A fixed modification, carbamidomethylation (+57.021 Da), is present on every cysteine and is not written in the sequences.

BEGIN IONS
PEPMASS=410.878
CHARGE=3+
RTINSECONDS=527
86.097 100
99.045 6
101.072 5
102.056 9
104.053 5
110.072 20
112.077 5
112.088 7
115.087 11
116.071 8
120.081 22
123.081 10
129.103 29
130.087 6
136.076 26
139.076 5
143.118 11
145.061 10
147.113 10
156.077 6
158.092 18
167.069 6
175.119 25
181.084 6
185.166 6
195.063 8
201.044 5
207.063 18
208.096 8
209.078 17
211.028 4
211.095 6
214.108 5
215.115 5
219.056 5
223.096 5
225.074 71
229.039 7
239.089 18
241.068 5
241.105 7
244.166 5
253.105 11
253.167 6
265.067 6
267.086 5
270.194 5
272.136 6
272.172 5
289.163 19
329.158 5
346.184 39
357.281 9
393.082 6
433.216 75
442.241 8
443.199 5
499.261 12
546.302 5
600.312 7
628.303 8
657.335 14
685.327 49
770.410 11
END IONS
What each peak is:
* 86.097 = imm L/I
* 102.056 = imm E
* 112.088 = imm R-NH3
* 145.061 = int(SG)
* 158.092 = y1-NH3
* 175.119 = y1
* 215.115 = y2-NH3
* 253.167 = b2-NH3
* 270.194 = b2
* 272.136 = y3-NH3
* 289.163 = y3
* 329.158 = y4-NH3
* 346.184 = y4
* 433.216 = y5
* 442.241 = b4
* 499.261 = b5
* 546.302 = y6
* 600.312 = a6
* 628.303 = b6
* 657.335 = a7
* 685.327 = b7
First choice: LRGDGEGLSGGGR
Certainty: high
Modified residues: none | Elemental formula: C48H83N19O19 | Calculated mass: 1229.6113 Da | Explained intensity: 49% | Cleavages seen: 9 of 12 | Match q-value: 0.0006 | Protein's organism: Nitrospira moscoviensis | Measured neutral mass: 1229.612 Da

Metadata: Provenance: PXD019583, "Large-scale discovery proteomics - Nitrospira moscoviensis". The material is from Nitrospira moscoviensis. The proteins had been digested by trypsin. Instrument: Q Exactive.